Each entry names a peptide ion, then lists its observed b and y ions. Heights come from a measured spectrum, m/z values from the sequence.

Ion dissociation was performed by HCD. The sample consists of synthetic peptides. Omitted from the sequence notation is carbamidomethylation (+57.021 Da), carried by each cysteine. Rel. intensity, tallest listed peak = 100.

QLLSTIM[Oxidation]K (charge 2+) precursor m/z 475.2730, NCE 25
147.113 12 y1
242.150 19 b2
294.148 16 y2
298.160 1 y5++
354.702 22 y6++
355.234 6 b3
407.232 16 y3
508.280 36 y4
595.312 100 y5
708.396 68 y6
803.433 1 b7
821.480 5 y7

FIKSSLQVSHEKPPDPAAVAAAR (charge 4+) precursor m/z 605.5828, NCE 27
175.119 2 y1
194.619 1 y4++
244.153 1 y5++
246.156 1 y2
261.160 9 b2
279.672 1 y6++
317.193 4 y3
363.716 33 y8++
388.230 17 y4
402.734 4 b7++
476.287 1 b4
477.256 2 y14+++
487.299 14 y5
494.609 1 b13+++
495.785 1 b9++
506.267 4 y15+++
518.283 15 y11++
526.959 2 b14+++
539.290 2 y16+++
558.336 23 y6
563.319 1 b5
564.314 1 b10++
565.302 100 b15+++
581.976 1 y17+++
582.330 2 y12++
597.653 5 b16+++
621.332 17 b17+++
628.835 2 b11++
629.373 7 y7
645.011 13 b18+++
646.852 3 y13++
648.681 3 y19+++
676.403 2 b6
677.692 20 y20+++
678.034 24 b19+++
692.883 3 b12++
701.713 2 b20+++
715.381 9 y14++
720.390 45 y21+++
725.392 3 b21+++
726.426 66 y8
758.085 2 y22+++
758.897 6 y15++
804.461 4 b7
808.431 4 y16++
847.449 15 b15++
938.505 2 y10
990.562 1 b9
1035.558 4 y11

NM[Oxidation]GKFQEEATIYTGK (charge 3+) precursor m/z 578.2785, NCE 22
147.113 4 y1
204.134 6 y2
262.086 28 b2
291.168 3 y5++
305.182 8 y3
341.692 7 y6++
361.668 3 b6++
377.211 4 y7++
426.189 11 b7++
468.245 26 y4
490.711 22 b8++
506.253 3 y9++
526.229 17 b9++
570.283 2 y10++
576.753 8 b10++
581.329 26 y5
633.295 1 b11++
643.817 2 y11++
682.377 44 y6
707.864 2 y12++
722.329 4 b6
736.375 100 y13++
753.414 36 y7
765.351 16 b13++
809.893 12 y14++
851.372 2 b7
882.457 15 y8
1011.499 9 y9
1051.451 2 b9

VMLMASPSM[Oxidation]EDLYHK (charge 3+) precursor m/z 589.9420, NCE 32
147.113 63 y1
231.116 100 b2
284.172 51 y2
338.177 9 y5++
344.200 22 b3
447.235 27 y3
475.241 7 b4
568.258 87 y9++
611.774 47 y10++
647.293 17 y11++
675.346 35 y5
712.813 17 y12++
804.389 48 y6
834.875 10 y14++
1038.456 13 y8
1135.509 27 y9
1222.541 16 y10
1293.578 11 y11

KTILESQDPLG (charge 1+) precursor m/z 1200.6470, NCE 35
189.123 2 y2
230.150 8 b2
286.176 36 y3
343.234 15 b3
401.203 9 y4
456.318 22 b4
585.361 36 b5
616.294 3 y6
672.393 16 b6
745.336 2 y7
800.451 20 b7
858.420 2 y8
915.478 100 b8
1012.531 2 b9
1125.615 7 b10

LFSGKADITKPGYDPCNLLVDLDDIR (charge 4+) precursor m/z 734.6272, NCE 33
175.119 8 y1
261.160 13 b2
288.203 56 y2
348.192 3 b3
403.230 12 y3
423.222 2 y7++
498.593 2 b14+++
518.257 15 y4
530.944 3 b15+++
533.308 4 b5
584.287 1 b16+++
604.345 6 b6
622.301 2 b17+++
631.341 37 y5
659.996 7 b18+++
673.343 3 y11++
689.872 2 b13++
719.372 8 b7
746.368 81 y6
747.385 62 b14++
795.912 3 b15++
832.456 10 b8
845.436 100 y7
875.927 16 b16++
932.949 47 b17++
941.472 2 y25+++
958.520 44 y8
989.491 17 b18++
1046.033 4 b19++
1061.599 7 b10
1071.604 5 y9
1185.647 3 y10
1493.763 5 b14

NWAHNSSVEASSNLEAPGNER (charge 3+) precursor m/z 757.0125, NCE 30
175.119 7 y1
286.643 17 y5++
301.130 5 b2
304.162 1 y2
322.162 4 y6++
372.167 3 b3
399.170 2 b7++
448.704 3 b8++
475.226 9 y4
509.226 5 b4
513.225 21 b9++
548.744 14 b10++
572.279 100 y5
592.260 5 b11++
623.268 6 b5
643.316 72 y6
710.300 5 b6
749.339 17 b14++
772.358 77 y7
797.333 12 b7
885.442 19 y8
896.401 17 b8
999.485 14 y9
1025.443 18 b9
1086.517 7 y10
1096.481 16 b10
1173.549 7 y11
1183.513 5 b11
1384.588 6 b13

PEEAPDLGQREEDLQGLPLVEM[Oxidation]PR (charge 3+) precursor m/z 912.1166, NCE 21
227.103 15 b2
272.172 2 y2
356.145 15 b3
419.207 3 y3
427.182 32 b4
429.231 26 y7++
485.773 2 y8++
524.235 1 b5
548.250 7 y4
578.313 2 y10++
611.789 1 b11++
634.855 1 y11++
639.262 7 b6
647.318 4 y5
676.310 3 b12++
733.823 11 b13++
752.346 4 b7
760.402 2 y6
790.365 8 b14++
809.368 1 b8
854.395 26 b15++
857.455 100 y7
882.905 20 b16++
899.462 2 y15++
939.447 85 b17++
970.539 3 y8
987.974 1 b18++
992.002 6 y17++
1027.560 14 y9
1044.516 2 b19++
1048.544 9 y18++
1094.050 2 b20++
1106.057 1 y19++
1154.584 29 y20++
1158.571 2 b21++
1190.102 8 y21++
1232.089 1 b22++
1254.624 8 y22++
1268.703 3 y11
1319.145 2 y23++
1351.612 1 b12
1466.639 1 b13
1579.724 1 b14
1707.782 1 b15
1877.888 1 b17

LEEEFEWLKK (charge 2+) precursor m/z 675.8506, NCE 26
147.113 21 y1
243.134 90 b2
275.208 18 y2
372.177 20 b3
388.292 11 y3
490.266 1 y7++
501.219 12 b4
554.787 59 y8++
574.371 19 y4
619.309 48 y9++
648.288 6 b5
703.414 18 y5
777.330 7 b6
850.482 40 y6
963.409 11 b7
979.525 37 y7
1076.494 12 b8
1108.567 100 y8
1204.589 1 b9
1237.610 18 y9

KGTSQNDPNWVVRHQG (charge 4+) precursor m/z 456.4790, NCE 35
186.124 12 b2
204.098 17 y2
287.171 10 b3
341.157 9 y3
364.861 14 y9+++
366.170 7 b7++
374.203 17 b4
441.241 9 y7++
497.258 27 y4
498.262 40 y8++
502.262 29 b5
546.789 100 y9++
583.292 35 b15+++
596.326 50 y5
604.302 7 y10++
616.305 12 b6
695.395 46 y6
731.332 11 b7
881.474 36 y7
995.517 17 y8

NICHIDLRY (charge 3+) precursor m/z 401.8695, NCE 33
182.081 13 y1
228.134 4 b2
338.182 9 y2
408.722 41 y6++
451.266 100 y3
488.737 59 y7++
566.293 64 y4
679.377 54 y5
816.436 13 y6

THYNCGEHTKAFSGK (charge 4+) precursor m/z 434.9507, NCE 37
147.113 32 y1
204.134 45 y2
219.621 2 y4++
239.114 100 b2
255.140 1 y5++
258.614 3 b4++
291.166 66 y3
292.496 4 y8+++
369.711 1 y7++
402.177 29 b3
438.235 43 y4
438.240 43 y8++
500.191 3 b8++
502.762 1 y9++
509.272 26 y5
516.220 10 b4
531.272 8 y10++
611.288 8 y11++
637.367 11 y6
668.309 3 y12++
733.272 4 b6
738.414 17 y7
862.315 5 b7
875.473 4 y8
1061.537 1 y10

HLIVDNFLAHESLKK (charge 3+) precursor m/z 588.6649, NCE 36
147.113 84 y1
251.150 100 b2
275.208 11 y2
364.234 35 b3
371.216 21 y6++
406.735 6 y7++
463.303 8 b4
475.324 9 y4
578.330 21 b5
604.366 21 y5
651.346 29 y11++
692.373 59 b6
741.425 28 y6
812.462 55 y7
839.441 43 b7
925.547 25 y8
1023.562 22 b9
1301.685 11 y11

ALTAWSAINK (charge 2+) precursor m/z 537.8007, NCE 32
147.113 55 y1
185.128 72 b2
261.156 47 y2
286.176 32 b3
374.240 18 y3
445.277 14 y4
532.309 50 y5
630.325 13 b6
718.388 100 y6
789.425 41 y7
890.473 85 y8